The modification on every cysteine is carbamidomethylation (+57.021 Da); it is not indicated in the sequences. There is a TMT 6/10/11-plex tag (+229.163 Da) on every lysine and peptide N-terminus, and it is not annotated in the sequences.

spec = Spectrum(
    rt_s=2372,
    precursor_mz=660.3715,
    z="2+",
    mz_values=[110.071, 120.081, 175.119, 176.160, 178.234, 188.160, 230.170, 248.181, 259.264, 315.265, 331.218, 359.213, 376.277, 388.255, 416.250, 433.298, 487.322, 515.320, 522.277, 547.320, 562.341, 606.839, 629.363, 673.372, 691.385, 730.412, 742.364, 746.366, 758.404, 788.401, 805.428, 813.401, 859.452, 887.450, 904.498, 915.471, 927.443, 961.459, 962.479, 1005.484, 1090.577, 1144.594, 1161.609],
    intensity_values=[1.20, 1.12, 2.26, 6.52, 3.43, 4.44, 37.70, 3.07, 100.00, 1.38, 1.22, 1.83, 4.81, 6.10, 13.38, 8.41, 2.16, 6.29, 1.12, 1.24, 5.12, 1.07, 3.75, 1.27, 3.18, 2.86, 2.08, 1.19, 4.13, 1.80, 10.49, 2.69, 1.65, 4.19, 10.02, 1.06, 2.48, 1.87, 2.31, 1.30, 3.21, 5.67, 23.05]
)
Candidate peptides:
1. WVNEEGK	99%
Mods: only the fixed ones
Chemical formula: C54[13C]8H96N12[15N]2O17
Mass error: -0.2 ppm
Bond coverage: 6 of 6
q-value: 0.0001
Order not fixed by the main ion series: none
Fragment ions: whole tag 230.17, b1+ 416.25, y5+ 805.43, y6+ 904.50, y2+ 433.30, b2+ 515.32, a1+ 388.26, y3+ 562.34, y1+ 376.28, b5+ 887.45, b4+ 758.40, b3+ 629.36, y4+ 691.39, a4+ 730.41, b6-NH3+ 927.44, a2+ 487.32, y5-NH3+ 788.40, a5+ 859.45, y4-H2O+ 673.37

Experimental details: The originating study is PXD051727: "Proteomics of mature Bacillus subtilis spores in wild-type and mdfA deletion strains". Sample source (organism): Bacillus subtilis PY79. Sample conditions: strain: PY79; material: mature spores; extract: high pH reversed-phase peptide fraction; fraction: 4. Peptides were produced with trypsin as the protease. The instrument in this experiment was Orbitrap Fusion.